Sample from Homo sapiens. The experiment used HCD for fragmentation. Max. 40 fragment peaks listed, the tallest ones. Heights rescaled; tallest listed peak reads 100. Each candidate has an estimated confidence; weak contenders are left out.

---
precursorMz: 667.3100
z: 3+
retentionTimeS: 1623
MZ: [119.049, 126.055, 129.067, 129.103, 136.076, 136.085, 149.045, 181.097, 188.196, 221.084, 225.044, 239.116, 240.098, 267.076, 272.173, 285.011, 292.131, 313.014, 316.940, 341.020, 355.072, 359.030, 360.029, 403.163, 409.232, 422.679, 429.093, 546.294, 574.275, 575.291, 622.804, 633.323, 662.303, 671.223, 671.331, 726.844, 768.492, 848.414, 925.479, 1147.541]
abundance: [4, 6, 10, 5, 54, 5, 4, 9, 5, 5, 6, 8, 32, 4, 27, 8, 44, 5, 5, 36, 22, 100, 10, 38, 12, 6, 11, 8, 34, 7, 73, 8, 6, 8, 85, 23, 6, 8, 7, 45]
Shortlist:
1. [-17.0265]-QQYQQPPPAMSQSHHPR 90%
Modified residues: cyclisation to pyroglutamate on the N-terminus
Molecular formula: C86H126N28O26S
Matched intensity: 61%
Source protein: Mitogen-activated protein kinase kinase kinase 13 (MAP3K13, O43283)
Position in protein: 639-655
Organism: Homo sapiens
Order not fixed by the main ion series: Q1-Q2, P8-M10, S11-Q12, P16-R17
Fragment assignments: 136.076 = imm Y, 240.098 = b2, 272.173 = y2, 292.131 = int QY, 403.163 = b3, 409.232 = y3, 546.294 = y4, 574.275 = y10++, 622.804 = y11++, 633.323 = y5, 671.331 = y12++, 726.844 = y13-NH3++, 848.414 = y7, 1147.541 = y10